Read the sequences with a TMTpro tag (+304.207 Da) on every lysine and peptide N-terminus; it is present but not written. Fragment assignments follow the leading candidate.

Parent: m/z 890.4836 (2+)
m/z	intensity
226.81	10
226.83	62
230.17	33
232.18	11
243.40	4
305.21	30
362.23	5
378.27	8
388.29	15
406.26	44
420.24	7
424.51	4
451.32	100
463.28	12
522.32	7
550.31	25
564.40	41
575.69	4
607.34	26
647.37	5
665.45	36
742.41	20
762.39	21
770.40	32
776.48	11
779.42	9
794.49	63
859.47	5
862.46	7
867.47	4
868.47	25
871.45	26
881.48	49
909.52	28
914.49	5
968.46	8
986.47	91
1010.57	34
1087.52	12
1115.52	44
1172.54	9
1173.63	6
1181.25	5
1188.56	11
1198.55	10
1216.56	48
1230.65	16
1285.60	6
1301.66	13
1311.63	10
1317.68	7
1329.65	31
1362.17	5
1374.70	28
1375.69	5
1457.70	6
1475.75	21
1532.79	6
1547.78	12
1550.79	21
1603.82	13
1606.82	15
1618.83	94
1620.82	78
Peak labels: 451.32 [y1] | 564.40 [y2] | 665.45 [y3] | 794.49 [y4] | 909.52 [y5] | 1010.57 [y6] | 1173.63 [y7] | 1230.65 [y8] | 1317.68 [y9] | 1374.70 [y10] | 406.26 [b1] | 463.28 [b2] | 550.31 [b3] | 607.34 [b4] | 770.40 [b5] | 871.45 [b6] | 986.47 [b7] | 1115.52 [b8] | 1216.56 [b9] | 1329.65 [b10] | 776.48 [y4-H2O] | 968.46 [b7-H2O] | 1198.55 [b9-H2O] | 1311.63 [b10-H2O] | 378.27 [a1] | 522.32 [a3] | 742.41 [a5] | 1087.52 [a8] | 1188.56 [a9] | 1301.66 [a10] | 881.48 [precursor-H2O²⁺] | 305.21 [cleaved tag]
Assignment: TGSGYTDETLK
ID confidence: 99%
Calculated mass: 1778.9547 Da; Cleavages seen: 10 of 10; Source protein: beta-lactamase (Bd3212, Q6MIE8); Location: 231-241; Observed mass: 1778.953 Da

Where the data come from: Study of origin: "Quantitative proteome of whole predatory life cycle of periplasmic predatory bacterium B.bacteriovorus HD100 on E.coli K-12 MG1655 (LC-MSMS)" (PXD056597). This one is from Bdellovibrio bacteriovorus HD100. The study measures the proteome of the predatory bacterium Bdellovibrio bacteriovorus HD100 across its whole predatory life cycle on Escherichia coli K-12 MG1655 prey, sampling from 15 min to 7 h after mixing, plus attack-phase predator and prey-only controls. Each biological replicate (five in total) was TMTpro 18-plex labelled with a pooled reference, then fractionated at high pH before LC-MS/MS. Sample details: strain: HD100 and K-12 MG1655; material: cell pellet; genotype: wild type; medium: Ca/HEPES buffer. The protein sample was treated with trypsin for digestion. Instrument used: Orbitrap Fusion Lumos.